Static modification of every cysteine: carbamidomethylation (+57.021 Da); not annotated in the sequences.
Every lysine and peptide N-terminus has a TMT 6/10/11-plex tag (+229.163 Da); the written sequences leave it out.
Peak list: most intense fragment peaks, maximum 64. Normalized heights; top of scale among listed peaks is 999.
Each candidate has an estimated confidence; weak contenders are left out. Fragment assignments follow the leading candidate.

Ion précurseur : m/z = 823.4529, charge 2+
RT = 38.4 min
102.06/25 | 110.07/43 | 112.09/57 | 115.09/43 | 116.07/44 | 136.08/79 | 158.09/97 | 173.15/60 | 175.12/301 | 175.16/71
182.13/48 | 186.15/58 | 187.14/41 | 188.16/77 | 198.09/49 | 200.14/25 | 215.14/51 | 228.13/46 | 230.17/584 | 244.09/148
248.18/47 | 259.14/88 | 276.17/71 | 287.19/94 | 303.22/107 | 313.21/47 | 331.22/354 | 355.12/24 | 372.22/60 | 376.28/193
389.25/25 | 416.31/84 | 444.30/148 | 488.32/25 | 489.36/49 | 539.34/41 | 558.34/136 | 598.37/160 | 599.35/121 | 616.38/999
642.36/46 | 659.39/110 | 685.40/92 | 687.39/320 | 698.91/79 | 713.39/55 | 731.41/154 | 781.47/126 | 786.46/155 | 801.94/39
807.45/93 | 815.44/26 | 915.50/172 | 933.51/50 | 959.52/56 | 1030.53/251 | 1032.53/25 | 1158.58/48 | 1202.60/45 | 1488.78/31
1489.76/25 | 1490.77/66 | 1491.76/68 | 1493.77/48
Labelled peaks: 616.38 y_5, 230.17 whole tag, 331.22 b_1, 687.39 b_4, 175.12 y_1, 1030.53 b_7, 915.50 b_6, 598.37 y_5-H2O, 786.46 b_5, 731.41 y_6, 244.09 int. NE, 444.30 b_2, 558.34 b_3, 599.35 y_5-NH3, 659.39 a_4, 303.22 a_1, 158.09 y_1-NH3, 259.14 y_2-NH3, 416.31 a_2, 276.17 y_2, 372.22 y_3-NH3, 112.09 imm R-NH3, 959.52 y_8, 713.39 y_6-H2O, 215.14 int. LT, 1158.58 b_8, 228.13 int. IN, 1202.60 y_10, 187.14 int. LT-CO, 102.06 imm E, 488.32 y_4, 389.25 y_3, 200.14 int. IN-CO
Leading candidate: TINEVEN(+0.98)QVLTR
Posterior probability: 0.99
Modifications: deamidation on N7; Calculated monoisotopic mass: 1644.8886 Da; Precursor error: +1.6 ppm; Share of listed intensity explained: 73%; Bond coverage: 11 of 11; Protein match: Alpha-actinin-3 (Actn3, O88990); Position in protein: 740-751; Residues the ladder does not order: none

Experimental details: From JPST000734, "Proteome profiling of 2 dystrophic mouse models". The sample was taken from Mus musculus. Sample details: strain: C57BL/6 background; material: tibialis anterior muscle; health: mixed: healthy and Duchenne muscular dystrophy models; multiplexed genotypes: wild type, mdx, mdx52 (3 mice each); fraction: IEF fraction 17. Digestion was done with trypsin. MS/MS on Q Exactive, fragmentation by HCD.